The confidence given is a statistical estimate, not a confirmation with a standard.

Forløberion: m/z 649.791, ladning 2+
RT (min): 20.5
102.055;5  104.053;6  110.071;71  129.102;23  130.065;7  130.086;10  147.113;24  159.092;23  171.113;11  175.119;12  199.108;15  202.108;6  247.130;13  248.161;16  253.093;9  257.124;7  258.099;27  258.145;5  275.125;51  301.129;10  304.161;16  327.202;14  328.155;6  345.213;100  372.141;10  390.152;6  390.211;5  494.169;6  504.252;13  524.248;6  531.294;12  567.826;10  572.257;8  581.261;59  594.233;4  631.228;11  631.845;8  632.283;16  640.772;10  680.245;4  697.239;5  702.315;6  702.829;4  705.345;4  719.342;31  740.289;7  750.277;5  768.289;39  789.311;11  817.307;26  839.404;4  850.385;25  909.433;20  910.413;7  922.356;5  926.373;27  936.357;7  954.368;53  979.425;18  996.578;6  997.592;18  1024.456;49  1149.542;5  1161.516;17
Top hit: HHDGFCAWPTK
Conf.: 99%
Modifications: none; Calculated monoisotopic mass: 1297.5662 Da; Matched intensity: 65%; Cleavages seen: 8 of 10; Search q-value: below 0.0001; Protein: alpha-L-fucosidase (Amuc_0392, B2UNB9); Residues: 116-126; Species: Akkermansia muciniphila; Order not shown by the fragments: G4-F5, C6-A7
Fragment ions:
345.213,y3+
110.071,immonium H
581.261,y10++
954.368,b8+
275.125,b2+
1024.456,y9+
768.289,b7+
926.373,a8+
147.113,y1+
129.102,y1-H2O+
159.092,immonium W
909.433,y8+
1161.516,y10+
248.161,y2+
199.108,internal PT
327.202,y3-H2O+
247.130,a2+
531.294,y4+
171.113,internal PT-CO
372.141,b3-H2O+
130.086,y1-NH3+
253.093,internal HD
572.257,y10-H2O++
936.357,b8-H2O+
740.289,a7+
390.152,b3+
750.277,b7-H2O+
705.345,y6+
Likely co-fragmented peptide: AANAGGVATSGLEMSQNSQR/3 at m/z 650.31, with y1+ 175.119, b3+ 257.124, y3+ 390.211, y4+ 504.252, y6+ 719.342, y7+ 850.385, y8+ 979.425

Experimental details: This one is from Akkermansia muciniphila ATCC BAA-835. Sample conditions: strain: MucT (ATCC BAA-835); material: cells; medium: basal medium; treatment: vehicle control; time: 21 h. Cleaved with trypsin. Spectra from Orbitrap Exploris 480, fragmentation method HCD.